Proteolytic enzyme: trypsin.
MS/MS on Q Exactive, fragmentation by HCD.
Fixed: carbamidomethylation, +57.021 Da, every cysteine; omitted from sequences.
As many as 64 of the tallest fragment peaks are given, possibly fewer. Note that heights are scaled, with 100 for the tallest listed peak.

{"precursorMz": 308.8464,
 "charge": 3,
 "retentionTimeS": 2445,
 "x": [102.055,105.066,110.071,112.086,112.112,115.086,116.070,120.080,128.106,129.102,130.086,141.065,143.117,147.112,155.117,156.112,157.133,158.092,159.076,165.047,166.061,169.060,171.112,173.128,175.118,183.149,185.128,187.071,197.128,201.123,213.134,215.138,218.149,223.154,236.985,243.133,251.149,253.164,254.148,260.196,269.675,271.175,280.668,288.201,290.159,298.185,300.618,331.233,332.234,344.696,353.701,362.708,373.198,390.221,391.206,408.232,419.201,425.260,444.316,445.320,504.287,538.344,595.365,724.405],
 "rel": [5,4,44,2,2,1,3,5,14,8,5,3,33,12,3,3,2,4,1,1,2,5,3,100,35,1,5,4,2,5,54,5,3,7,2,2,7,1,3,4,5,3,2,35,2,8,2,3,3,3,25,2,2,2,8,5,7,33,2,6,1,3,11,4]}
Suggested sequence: SIEGIHIR
Estimated probability: 99%
Close rivals: -
Mods: none; Calculated monoisotopic mass: 923.5189 Da; Mass error: -1.6 ppm; Share of listed intensity explained: 77%; Backbone bonds with an ion: 6 of 7
Fragment annotation: 173.128 a2, 213.134 y3++, 110.071 immonium H, 288.201 y2, 175.118 y1, 143.117 int GI-CO, 425.260 y3, 353.701 y6-H2O++, 595.365 y5, 298.185 y5++, 251.149 int IH, 223.154 int IH-CO, 201.123 b2, 102.055 immonium E, 169.060 int EG-H2O, 215.138 int IE-CO, 269.675 y4++, 408.232 y3-NH3, 158.092 y1-NH3, 187.071 int EG, 724.405 y6, 271.175 y2-NH3, 171.112 int GI, 538.344 y4, 243.133 int IE, 112.086 immonium R-NH3, 362.708 y6++, 159.076 int EG-CO